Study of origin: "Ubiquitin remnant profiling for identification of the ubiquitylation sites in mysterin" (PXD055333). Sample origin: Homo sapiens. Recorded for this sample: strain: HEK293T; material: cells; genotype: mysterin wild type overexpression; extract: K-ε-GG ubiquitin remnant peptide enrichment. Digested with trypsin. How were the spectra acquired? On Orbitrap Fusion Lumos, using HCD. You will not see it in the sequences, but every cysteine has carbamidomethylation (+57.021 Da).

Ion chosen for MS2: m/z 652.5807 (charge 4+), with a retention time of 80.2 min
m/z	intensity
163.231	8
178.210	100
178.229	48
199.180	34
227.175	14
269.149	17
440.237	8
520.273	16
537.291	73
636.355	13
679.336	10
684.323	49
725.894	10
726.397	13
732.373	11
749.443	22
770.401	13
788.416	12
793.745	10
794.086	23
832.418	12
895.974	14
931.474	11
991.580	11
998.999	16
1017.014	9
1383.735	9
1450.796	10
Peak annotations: 440.237 (y4) | 537.291 (y5 +P) | 269.149 (y5(2+)) | 636.355 (y6 +V) | 749.443 (y7 +I) | 991.580 (y8 +K[GG]) | 725.894 (y13(2+)) | 998.999 (y17(2+)) | 726.397 (y13(2+) M+1)
Interpretation: LWDPVGYYYSDGSLK[GG]IVPGHAR
Estimated confidence: 0.90
Other candidates: none close
Modifications: a diglycine remnant of ubiquitin on K15 | Chemical formula: C121H175N31O34 | Monoisotopic mass: 2606.2918 Da | Matched intensity: 31% | Organism: Homo sapiens | Neutral mass: 2606.294 Da | Residues whose order the peaks leave open: L1-V5, G6-Y9, S10-L14, G19-R22